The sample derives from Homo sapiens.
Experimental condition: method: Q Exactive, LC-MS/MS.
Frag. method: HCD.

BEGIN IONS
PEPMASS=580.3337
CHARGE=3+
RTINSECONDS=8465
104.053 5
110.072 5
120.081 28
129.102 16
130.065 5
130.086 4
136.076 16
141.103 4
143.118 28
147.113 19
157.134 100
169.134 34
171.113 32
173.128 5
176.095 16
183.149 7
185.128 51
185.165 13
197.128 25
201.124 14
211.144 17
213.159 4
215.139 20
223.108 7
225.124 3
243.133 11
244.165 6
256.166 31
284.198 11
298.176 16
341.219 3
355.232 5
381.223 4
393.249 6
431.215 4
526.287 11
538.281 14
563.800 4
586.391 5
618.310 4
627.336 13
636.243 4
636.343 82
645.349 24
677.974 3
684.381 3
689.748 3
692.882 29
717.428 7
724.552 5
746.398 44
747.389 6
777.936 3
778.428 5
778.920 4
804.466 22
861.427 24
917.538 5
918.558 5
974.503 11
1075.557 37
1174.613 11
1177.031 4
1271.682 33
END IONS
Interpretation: AIAVLPVTLDTPMNRK
How sure: almost certain, 99%
Mods: none; Chemical formula: C77H135N21O22S; Calculated mass: 1737.9811 Da; Bonds covered: 11 of 15; Neutral mass: 1737.979 Da
Fragment annotation:
- immonium M, 104.053
- y1-H2O, 129.102
- y1-NH3, 130.086
- int(AV-CO), 143.118
- y1, 147.113
- a2, 157.134
- int(PV-CO), 169.134
- int(AV), 171.113
- int(VT-CO), 173.128
- int(LP-CO), 183.149
- b2, 185.128
- int(VL-CO), 185.165
- int(PV), 197.128
- int(VT), 201.124
- int(LP), 211.144
- int(VL), 213.159
- int(TL), 215.139
- b3, 256.166
- int(IAV), 284.198
- int(PVT), 298.176
- b4, 355.232
- y7++, 431.215
- int(PVTLD), 526.287
- y9++, 538.281
- y11-H2O++, 627.336
- y11++, 636.343
- y5, 645.349
- y12++, 692.882
- y6, 746.398
- y14++, 777.936
- y7, 861.427
- y8, 974.503
- y9, 1075.557
- y10, 1174.613
- y11, 1271.682